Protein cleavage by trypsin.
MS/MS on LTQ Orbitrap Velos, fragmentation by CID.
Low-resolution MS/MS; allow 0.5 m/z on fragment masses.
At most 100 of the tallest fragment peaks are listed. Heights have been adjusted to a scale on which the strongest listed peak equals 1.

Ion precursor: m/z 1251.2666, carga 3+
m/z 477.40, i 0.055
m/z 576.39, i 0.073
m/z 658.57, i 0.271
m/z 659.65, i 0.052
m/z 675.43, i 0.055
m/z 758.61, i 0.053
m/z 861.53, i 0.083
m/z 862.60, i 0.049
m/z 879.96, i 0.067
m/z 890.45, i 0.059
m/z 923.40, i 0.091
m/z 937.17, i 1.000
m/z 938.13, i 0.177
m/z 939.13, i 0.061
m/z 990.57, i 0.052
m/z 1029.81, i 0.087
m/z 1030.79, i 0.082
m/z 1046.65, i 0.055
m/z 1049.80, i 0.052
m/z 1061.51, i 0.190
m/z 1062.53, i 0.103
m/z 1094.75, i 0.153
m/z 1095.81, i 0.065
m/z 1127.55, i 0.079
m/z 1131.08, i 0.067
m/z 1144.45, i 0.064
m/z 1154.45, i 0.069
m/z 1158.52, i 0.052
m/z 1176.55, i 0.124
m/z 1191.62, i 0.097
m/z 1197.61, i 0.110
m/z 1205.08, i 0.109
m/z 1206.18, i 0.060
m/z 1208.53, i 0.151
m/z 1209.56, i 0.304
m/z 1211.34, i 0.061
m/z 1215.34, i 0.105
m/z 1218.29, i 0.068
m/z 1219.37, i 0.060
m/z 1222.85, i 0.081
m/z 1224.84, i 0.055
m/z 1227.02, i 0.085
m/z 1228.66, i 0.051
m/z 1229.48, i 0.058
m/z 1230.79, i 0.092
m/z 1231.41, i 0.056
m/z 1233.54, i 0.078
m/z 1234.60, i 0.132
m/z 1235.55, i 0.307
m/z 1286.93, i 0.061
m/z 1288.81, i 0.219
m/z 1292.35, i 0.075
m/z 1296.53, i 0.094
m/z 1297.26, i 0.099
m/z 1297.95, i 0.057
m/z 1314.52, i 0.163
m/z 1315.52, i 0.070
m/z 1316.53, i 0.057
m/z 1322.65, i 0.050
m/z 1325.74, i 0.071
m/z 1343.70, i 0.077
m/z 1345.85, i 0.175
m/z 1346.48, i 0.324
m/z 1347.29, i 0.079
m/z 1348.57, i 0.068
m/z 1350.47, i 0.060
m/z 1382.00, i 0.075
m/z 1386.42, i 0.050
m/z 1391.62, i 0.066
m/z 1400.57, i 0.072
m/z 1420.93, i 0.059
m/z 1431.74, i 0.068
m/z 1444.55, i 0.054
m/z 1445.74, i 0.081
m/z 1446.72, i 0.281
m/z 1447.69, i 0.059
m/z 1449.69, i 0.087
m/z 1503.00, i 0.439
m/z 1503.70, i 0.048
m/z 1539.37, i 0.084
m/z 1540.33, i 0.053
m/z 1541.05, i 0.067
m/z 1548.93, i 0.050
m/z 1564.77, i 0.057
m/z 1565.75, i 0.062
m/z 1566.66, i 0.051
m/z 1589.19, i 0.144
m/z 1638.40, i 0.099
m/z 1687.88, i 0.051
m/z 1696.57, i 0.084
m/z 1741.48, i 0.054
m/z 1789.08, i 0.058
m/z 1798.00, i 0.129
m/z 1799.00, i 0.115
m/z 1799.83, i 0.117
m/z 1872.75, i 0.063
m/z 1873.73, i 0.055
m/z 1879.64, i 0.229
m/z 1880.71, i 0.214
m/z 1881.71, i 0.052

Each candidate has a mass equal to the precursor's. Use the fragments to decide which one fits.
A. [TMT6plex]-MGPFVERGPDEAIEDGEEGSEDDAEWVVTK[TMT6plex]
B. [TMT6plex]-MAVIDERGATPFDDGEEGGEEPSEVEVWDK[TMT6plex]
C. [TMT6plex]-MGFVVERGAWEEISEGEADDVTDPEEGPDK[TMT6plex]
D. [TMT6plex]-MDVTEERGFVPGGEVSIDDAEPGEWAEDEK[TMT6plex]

Answer: A
Ion matches (b and y): 32 for A, 6 for B, 7 for C and 6 for D.

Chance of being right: 99%
Annotation: 477.40 y2, 576.39 y3, 658.57 b10++, 675.43 y4, 861.53 y5, 862.60 y5 M+1, 890.45 b6, 937.17 b15++, 990.57 y6, 1029.81 b17++, 1046.65 b7, 1061.51 y7, 1094.75 b18++, 1154.45 y19++, 1158.52 y8-H2O, 1176.55 y8, 1230.79 b21++, 1288.81 b22++, 1346.48 b23++, 1431.74 y24++, 1444.55 b11, 1539.37 b26++, 1564.77 y12, 1565.75 y12 M+1, 1589.19 b27++, 1638.40 b28++, 1696.57 y29++, 1872.75 b15, 1873.73 b15 M+1, 1879.64 y15, 1880.71 y15 M+1